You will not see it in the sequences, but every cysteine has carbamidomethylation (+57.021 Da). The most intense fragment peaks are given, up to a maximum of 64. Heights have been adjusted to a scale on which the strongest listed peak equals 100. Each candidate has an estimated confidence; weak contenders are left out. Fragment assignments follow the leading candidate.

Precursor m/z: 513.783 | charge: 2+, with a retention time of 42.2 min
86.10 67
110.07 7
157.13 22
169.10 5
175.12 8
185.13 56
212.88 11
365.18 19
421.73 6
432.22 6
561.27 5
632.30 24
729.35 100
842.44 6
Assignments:
y1 +R: 175.12
y3 +QE: 432.22
y4 +E: 561.27
y5 +A: 632.30
y6 +P: 729.35
y6(2+): 365.18
y7 +L: 842.44
y7(2+): 421.73
b2 +LA: 185.13
a2: 157.13
internal-PA: 169.10
Imm-L/I: 86.10
Rank 1: LALPAEQER (prob. 0.99)
Modified residues: none; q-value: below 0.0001; Precursor neutral mass: 1025.551 Da; Order not fixed by the main ion series: L1-A2, Q7-E8

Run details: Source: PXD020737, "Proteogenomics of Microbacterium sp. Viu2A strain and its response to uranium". Taxonomy: Microbacterium sp. Recorded for this sample: strain: Viu2A. The protease used was trypsin. What were the spectra measured on? Q Exactive HF.